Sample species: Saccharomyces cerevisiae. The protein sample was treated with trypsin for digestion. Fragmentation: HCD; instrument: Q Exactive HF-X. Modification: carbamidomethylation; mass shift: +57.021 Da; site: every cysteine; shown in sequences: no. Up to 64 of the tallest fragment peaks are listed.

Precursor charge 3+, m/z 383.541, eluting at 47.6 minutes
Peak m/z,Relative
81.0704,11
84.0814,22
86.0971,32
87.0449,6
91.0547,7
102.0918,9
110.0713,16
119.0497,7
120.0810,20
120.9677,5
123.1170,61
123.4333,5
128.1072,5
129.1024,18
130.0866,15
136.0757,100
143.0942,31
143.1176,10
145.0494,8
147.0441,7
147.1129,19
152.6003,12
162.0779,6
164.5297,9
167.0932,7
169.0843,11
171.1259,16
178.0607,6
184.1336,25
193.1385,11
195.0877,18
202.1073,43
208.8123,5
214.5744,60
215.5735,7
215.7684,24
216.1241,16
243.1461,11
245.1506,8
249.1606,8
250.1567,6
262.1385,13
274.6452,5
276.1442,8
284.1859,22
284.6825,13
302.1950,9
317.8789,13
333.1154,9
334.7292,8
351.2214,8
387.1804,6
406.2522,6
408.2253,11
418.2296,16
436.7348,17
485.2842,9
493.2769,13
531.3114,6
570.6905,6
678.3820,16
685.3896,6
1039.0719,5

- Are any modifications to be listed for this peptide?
  No modifications to list.

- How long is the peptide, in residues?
  A total of 10 residues.

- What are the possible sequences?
  YLGHFLGVDK (firm)

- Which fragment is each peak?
  y1 (147.1129) | y2 (262.1385) | y4 (418.2296) | y5 (531.3114) | y6 (678.3820) | y7(2+) (408.2253) | y8(2+) (436.7348) | y9(2+) (493.2769) | y1-H2O (129.1024) | y1-NH3 (130.0866) | a2 (249.1606) | immonium K-NH3 (84.0814) | immonium L/I (86.0971) | immonium H (110.0713) | immonium F (120.0810) | immonium Y (136.0757)

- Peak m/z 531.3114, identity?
  The ion y5 accounts for m/z 531.3114: the last 5 residues (LGVDK), charge 1+.

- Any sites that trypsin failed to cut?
  The peptide contains none.